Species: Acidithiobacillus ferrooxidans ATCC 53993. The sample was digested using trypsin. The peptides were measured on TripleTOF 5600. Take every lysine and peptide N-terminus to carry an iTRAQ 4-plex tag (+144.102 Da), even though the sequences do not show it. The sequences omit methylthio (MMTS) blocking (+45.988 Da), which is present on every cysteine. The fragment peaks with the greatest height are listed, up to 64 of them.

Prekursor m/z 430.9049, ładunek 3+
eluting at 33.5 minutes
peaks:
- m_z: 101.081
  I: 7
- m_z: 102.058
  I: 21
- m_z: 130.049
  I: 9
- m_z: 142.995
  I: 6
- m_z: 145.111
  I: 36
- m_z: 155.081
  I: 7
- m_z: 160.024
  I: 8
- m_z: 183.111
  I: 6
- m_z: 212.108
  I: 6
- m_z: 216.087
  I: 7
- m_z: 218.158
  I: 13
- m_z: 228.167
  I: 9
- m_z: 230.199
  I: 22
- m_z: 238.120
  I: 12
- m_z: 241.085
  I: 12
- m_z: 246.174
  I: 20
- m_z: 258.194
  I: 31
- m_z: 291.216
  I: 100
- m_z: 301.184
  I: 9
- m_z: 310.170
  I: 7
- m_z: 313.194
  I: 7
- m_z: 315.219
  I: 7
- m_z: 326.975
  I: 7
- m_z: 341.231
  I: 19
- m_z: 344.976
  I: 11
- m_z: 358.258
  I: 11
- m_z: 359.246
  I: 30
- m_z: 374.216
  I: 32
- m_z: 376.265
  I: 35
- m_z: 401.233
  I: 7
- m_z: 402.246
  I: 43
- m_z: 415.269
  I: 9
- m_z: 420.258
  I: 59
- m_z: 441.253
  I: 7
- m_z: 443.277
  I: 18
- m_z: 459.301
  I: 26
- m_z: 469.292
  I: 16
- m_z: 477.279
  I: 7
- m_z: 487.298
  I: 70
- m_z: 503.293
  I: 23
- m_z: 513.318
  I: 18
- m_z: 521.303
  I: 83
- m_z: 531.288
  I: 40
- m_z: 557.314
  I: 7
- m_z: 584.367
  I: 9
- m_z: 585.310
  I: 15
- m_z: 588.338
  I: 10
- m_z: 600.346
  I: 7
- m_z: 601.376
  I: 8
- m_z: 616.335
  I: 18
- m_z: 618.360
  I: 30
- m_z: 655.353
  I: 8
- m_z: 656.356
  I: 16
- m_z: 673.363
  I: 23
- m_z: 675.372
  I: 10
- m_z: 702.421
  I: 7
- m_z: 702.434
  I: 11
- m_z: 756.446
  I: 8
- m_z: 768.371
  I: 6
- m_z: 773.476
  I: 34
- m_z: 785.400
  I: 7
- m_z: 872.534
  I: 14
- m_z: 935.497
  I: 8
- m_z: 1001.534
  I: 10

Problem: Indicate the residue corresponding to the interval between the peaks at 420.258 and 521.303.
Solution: Observed difference: 101.045. Matching residue: threonine (T). Residue mass: 101.048.

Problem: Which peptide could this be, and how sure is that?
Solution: LTQEGPTEK
Probability correct: 0.99

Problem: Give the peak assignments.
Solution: [(145.111, "intact tag"), (155.081, "int GP"), (230.199, "a1"), (258.194, "b1"), (291.216, "y1"), (341.231, "b2-18"), (359.246, "b2"), (402.246, "y2-18"), (420.258, "y2"), (459.301, "a3"), (469.292, "b3-18"), (487.298, "b3"), (503.293, "y3-18"), (521.303, "y3"), (600.346, "y4-18"), (616.335, "b4"), (618.360, "y4"), (655.353, "b5-18"), (673.363, "b5"), (675.372, "y5")]

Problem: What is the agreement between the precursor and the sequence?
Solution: m/z (calc) = 430.9096; error = -11.0 ppm.